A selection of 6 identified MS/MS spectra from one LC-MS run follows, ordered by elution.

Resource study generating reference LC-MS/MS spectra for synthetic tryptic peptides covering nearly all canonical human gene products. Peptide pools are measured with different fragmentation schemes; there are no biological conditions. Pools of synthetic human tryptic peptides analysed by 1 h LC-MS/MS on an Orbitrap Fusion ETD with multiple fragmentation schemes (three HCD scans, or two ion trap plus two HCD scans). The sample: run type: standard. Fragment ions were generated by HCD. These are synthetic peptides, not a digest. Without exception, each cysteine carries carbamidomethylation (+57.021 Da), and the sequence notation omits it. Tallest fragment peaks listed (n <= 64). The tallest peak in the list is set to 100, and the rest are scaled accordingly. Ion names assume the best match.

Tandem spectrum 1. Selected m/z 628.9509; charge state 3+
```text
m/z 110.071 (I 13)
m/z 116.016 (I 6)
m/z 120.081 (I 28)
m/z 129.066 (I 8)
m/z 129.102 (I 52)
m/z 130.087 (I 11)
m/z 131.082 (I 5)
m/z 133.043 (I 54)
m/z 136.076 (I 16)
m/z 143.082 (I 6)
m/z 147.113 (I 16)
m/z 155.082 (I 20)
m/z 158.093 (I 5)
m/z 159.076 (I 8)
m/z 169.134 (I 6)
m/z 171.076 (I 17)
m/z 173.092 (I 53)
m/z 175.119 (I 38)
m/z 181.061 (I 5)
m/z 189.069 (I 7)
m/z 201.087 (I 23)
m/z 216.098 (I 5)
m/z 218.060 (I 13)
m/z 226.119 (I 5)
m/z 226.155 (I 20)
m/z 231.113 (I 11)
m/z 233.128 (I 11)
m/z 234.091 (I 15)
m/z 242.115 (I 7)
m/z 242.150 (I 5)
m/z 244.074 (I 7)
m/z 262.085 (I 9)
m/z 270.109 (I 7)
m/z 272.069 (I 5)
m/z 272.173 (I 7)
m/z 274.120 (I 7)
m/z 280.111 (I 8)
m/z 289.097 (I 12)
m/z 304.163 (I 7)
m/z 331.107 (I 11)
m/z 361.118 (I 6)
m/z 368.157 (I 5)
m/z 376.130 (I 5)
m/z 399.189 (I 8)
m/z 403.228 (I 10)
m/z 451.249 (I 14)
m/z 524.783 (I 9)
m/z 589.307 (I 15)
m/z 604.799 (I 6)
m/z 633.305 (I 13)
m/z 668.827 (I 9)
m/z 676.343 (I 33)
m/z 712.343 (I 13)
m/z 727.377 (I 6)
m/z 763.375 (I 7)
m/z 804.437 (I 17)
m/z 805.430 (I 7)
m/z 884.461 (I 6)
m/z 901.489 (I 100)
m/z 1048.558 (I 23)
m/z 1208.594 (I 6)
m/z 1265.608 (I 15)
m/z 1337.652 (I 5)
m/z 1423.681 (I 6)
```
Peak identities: [(901.489, "y7"), (133.043, "imm. C(cam)"), (173.092, "a2"), (175.119, "y1"), (676.343, "y5"), (120.081, "imm. F"), (201.087, "b2"), (1048.558, "y8"), (226.155, "internal-PK"), (804.437, "y6"), (589.307, "y4"), (1265.608, "y10"), (234.091, "internal-CT-CO"), (451.249, "y7²⁺"), (218.060, "internal-GC"), (633.305, "y10²⁺"), (712.343, "y12²⁺"), (289.097, "internal-AGC"), (403.228, "y3"), (262.085, "internal-CT"), (668.827, "y11²⁺"), (524.783, "y8²⁺"), (129.066, "internal-AG"), (159.076, "internal-SA"), (274.120, "internal-SW"), (244.074, "internal-CT-H2O"), (304.163, "y2"), (361.118, "b3"), (727.377, "internal-PKSWVE"), (1208.594, "y9"), (884.461, "y7-NH3"), (604.799, "y9²⁺"), (1423.681, "y12"), (158.093, "y1-NH3"), (131.082, "internal-SA-CO"), (216.098, "internal-SAG"), (376.130, "internal-SAGC")]
Rank 1: AECTSAGCFPKSWVER (prob. 0.99)

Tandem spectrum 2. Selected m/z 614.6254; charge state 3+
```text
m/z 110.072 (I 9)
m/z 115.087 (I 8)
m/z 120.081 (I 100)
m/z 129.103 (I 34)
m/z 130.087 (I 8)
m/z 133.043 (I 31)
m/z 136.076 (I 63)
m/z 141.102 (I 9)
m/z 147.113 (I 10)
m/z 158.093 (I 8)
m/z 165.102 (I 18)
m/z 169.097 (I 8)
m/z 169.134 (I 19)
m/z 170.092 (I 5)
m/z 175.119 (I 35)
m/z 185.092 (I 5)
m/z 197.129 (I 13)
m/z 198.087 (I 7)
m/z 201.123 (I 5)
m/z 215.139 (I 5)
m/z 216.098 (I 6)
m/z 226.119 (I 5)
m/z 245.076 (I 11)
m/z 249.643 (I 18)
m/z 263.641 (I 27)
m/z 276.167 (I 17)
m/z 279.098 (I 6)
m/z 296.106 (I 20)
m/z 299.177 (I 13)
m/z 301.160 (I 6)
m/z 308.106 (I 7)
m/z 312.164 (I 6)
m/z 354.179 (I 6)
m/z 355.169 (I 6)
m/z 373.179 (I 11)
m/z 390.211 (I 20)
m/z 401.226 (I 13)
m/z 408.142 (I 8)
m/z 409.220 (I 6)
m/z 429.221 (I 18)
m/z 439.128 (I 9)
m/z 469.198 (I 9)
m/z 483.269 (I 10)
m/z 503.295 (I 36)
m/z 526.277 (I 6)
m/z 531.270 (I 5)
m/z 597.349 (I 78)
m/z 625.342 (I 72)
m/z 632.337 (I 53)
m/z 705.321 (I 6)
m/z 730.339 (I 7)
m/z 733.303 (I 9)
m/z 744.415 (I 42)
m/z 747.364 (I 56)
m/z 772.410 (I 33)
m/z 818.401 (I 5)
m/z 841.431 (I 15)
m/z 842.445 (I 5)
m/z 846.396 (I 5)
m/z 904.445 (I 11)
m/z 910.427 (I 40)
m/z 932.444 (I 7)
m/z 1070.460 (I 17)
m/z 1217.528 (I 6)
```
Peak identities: [(120.081, "imm. F"), (597.349, "a7"), (625.342, "b7"), (136.076, "imm. Y"), (747.364, "y6"), (632.337, "y5"), (744.415, "a8"), (910.427, "y7"), (503.295, "y4"), (175.119, "y1"), (772.410, "b8"), (133.043, "imm. C(cam)"), (263.641, "b6²⁺"), (390.211, "y3"), (169.134, "internal-PV-CO"), (429.221, "b5"), (276.167, "y2"), (1070.460, "y8"), (197.129, "internal-PV"), (401.226, "a5"), (904.445, "a9"), (373.179, "y3-NH3"), (245.076, "internal-DE"), (439.128, "internal-CYD"), (141.102, "internal-AP-CO"), (169.097, "internal-AP"), (408.142, "internal-YDE"), (158.093, "y1-NH3"), (198.087, "internal-NT-H2O"), (730.339, "y6-NH3"), (932.444, "b9"), (308.106, "internal-FC"), (216.098, "internal-NT"), (301.160, "b3"), (526.277, "b6"), (1217.528, "y9"), (279.098, "internal-YD"), (226.119, "internal-GAP")]
Rank 1: GSRGAPVFCYDEINTR (prob. 0.99)

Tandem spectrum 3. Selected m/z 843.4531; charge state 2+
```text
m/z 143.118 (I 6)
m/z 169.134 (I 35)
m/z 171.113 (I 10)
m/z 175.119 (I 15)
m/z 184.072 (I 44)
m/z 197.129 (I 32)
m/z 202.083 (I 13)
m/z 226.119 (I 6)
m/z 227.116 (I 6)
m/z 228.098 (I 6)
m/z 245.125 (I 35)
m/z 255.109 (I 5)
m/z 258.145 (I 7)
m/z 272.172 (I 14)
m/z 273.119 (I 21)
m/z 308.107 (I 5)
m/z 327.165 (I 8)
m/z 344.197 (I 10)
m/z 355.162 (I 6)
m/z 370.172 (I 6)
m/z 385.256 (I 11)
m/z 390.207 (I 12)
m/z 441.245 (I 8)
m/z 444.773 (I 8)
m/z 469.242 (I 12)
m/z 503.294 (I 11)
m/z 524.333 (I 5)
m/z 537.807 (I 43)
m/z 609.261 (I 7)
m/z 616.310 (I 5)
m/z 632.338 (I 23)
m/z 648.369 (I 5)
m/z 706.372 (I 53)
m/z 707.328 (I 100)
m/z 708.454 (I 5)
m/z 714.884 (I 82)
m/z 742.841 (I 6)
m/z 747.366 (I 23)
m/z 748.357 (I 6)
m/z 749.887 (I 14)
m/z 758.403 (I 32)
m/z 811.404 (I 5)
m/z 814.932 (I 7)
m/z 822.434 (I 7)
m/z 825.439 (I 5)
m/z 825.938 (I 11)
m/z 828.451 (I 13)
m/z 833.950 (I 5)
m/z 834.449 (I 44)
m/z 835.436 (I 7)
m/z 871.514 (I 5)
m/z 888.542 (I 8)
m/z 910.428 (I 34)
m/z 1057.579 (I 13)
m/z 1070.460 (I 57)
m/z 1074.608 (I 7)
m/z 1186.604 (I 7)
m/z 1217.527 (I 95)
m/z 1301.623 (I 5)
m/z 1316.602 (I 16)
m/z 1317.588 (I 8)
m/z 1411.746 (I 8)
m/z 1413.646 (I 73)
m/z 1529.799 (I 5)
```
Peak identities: [(714.884, "y13²⁺"), (706.372, "y13-NH3²⁺"), (834.449, "parent-H2O²⁺"), (537.807, "y9²⁺"), (758.403, "y14²⁺"), (175.119, "y1"), (749.887, "y14-NH3²⁺"), (272.172, "y2"), (1057.579, "y9-NH3"), (385.256, "y3"), (171.113, "b2"), (888.542, "y7"), (1411.746, "y13-NH3"), (1074.608, "y9"), (258.145, "b3"), (143.118, "a2"), (355.162, "internal-PGAE"), (226.119, "internal-PGA"), (871.514, "y7-NH3"), (524.333, "y4-NH3"), (708.454, "y6-NH3")]
Rank 1: GLSPGAEGEYALRLPR (prob. 0.99)

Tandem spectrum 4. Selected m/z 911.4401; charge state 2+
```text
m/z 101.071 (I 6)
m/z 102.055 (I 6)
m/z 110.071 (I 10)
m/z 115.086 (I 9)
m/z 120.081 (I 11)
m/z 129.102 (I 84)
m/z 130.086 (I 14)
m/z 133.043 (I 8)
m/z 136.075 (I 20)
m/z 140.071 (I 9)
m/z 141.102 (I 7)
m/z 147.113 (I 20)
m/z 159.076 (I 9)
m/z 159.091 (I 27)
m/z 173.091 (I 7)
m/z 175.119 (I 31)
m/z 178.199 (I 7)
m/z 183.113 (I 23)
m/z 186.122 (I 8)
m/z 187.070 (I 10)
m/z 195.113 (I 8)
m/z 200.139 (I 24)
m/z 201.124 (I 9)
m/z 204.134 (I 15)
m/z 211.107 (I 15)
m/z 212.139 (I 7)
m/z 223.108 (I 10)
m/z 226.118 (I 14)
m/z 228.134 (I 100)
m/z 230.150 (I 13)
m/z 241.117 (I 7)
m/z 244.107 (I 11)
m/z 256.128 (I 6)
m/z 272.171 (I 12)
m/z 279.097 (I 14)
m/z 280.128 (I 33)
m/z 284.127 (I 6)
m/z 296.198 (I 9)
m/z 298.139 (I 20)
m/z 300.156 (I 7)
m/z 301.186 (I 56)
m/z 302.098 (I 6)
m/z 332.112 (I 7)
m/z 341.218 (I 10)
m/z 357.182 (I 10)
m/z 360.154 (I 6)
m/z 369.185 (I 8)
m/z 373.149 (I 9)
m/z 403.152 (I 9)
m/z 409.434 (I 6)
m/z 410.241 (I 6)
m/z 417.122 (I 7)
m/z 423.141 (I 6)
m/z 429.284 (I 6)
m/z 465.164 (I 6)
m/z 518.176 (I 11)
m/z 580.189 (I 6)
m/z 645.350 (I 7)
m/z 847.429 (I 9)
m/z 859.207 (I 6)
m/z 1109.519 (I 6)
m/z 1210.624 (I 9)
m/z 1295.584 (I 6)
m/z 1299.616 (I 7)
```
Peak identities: [(228.134, "b2"), (129.102, "y1-H2O"), (301.186, "y3"), (159.091, "imm. W"), (200.139, "a2"), (136.075, "imm. Y"), (147.113, "y1"), (204.134, "y2"), (211.107, "b2-NH3"), (130.086, "y1-NH3"), (341.218, "b3"), (373.149, "internal-EGW"), (186.122, "y2-H2O"), (417.122, "internal-DADD"), (300.156, "internal-IEG"), (645.350, "y6"), (1109.519, "y10"), (102.055, "imm. E"), (429.284, "y4"), (302.098, "internal-DAD"), (1295.584, "y11"), (465.164, "internal-YDAD")]
Rank 1: LNIEGWYDADDTKPGK (prob. 0.99)

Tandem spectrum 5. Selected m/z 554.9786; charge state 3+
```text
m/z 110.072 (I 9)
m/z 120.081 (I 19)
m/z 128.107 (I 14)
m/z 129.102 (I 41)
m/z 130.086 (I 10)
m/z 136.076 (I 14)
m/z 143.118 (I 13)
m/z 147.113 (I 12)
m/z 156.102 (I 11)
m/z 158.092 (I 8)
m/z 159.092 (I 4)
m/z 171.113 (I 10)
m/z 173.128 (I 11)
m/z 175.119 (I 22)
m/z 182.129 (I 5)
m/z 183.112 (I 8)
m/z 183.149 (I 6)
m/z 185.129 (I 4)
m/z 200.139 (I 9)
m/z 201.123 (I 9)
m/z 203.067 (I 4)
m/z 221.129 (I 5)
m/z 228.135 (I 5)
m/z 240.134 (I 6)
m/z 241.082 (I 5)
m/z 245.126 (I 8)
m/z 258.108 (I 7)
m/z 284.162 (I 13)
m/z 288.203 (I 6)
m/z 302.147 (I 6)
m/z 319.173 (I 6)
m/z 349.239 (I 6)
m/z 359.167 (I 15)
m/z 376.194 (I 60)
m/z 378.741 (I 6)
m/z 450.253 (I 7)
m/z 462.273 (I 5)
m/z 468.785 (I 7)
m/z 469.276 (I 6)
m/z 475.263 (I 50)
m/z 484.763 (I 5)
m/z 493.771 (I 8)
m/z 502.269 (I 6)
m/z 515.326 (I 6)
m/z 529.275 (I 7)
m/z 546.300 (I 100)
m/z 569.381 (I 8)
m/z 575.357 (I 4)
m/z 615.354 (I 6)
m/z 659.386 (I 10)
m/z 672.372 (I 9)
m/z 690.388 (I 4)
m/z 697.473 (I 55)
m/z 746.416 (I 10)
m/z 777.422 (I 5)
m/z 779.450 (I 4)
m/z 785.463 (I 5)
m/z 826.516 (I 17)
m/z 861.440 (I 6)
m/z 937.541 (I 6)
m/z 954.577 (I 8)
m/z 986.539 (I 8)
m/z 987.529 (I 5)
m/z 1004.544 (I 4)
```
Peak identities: [(546.300, "y6"), (376.194, "y4"), (475.263, "y5"), (175.119, "y1"), (359.167, "y4-NH3"), (136.076, "imm. Y"), (143.118, "internal-LG-CO"), (173.128, "internal-SI-CO"), (659.386, "y7"), (746.416, "y8"), (171.113, "internal-LG"), (200.139, "a2"), (201.123, "internal-SI"), (672.372, "b6-NH3"), (183.112, "internal-SI-H2O"), (245.126, "y2-NH3"), (493.771, "b9-H2O²⁺"), (158.092, "y1-NH3"), (986.539, "b9-H2O"), (450.253, "b8-H2O²⁺"), (529.275, "y6-NH3"), (615.354, "b5-NH3"), (861.440, "y9"), (319.173, "y3"), (302.147, "y3-NH3"), (502.269, "b4-NH3"), (228.135, "b2"), (462.273, "internal-KYLG"), (785.463, "b7-NH3"), (185.129, "internal-IA"), (203.067, "internal-DS"), (1004.544, "b9")]
Rank 1: QVKYLGLDSIAVGGSR (prob. 0.99)

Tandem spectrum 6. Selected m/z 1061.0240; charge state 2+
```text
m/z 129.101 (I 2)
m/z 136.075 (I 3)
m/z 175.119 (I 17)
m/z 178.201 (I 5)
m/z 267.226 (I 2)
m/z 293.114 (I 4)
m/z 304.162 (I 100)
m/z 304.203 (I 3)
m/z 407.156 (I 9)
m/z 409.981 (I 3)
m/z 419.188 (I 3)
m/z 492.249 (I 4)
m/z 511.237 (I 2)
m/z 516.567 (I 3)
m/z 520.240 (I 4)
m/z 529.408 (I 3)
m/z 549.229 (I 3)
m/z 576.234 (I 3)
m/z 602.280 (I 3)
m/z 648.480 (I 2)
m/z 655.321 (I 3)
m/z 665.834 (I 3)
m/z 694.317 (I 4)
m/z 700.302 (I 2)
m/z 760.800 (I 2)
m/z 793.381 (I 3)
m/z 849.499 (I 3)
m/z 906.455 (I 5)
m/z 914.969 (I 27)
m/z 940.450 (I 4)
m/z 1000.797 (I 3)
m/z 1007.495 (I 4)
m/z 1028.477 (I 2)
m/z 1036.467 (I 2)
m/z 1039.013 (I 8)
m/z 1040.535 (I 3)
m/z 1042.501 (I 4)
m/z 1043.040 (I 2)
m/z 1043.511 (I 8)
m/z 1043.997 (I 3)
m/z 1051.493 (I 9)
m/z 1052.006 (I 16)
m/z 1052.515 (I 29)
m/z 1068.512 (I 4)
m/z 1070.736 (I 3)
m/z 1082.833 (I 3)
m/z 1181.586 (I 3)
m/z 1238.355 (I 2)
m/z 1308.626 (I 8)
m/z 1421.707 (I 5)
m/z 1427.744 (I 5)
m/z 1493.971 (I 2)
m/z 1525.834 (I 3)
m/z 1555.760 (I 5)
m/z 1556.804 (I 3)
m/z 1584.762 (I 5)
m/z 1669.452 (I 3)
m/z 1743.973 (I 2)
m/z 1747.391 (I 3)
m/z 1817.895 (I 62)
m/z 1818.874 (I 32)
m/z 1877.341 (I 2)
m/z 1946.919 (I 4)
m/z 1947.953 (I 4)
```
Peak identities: [(304.162, "y2"), (1817.895, "b14"), (1052.515, "parent-NH3²⁺"), (914.969, "y14²⁺"), (175.119, "y1"), (1052.006, "parent-H2O²⁺"), (407.156, "b3"), (1051.493, "y8-NH3"), (1308.626, "y10-NH3"), (1584.762, "y12-NH3"), (1427.744, "b11"), (1421.707, "y11-NH3"), (906.455, "y14-NH3²⁺"), (293.114, "b2"), (520.240, "b4"), (1946.919, "b15"), (940.450, "y7"), (1068.512, "y8"), (694.317, "y5"), (793.381, "y6"), (419.188, "y3"), (136.075, "imm. Y"), (549.229, "y4-NH3"), (1181.586, "b9")]
Rank 1: YENIYITRQFVQFDER (prob. 0.99)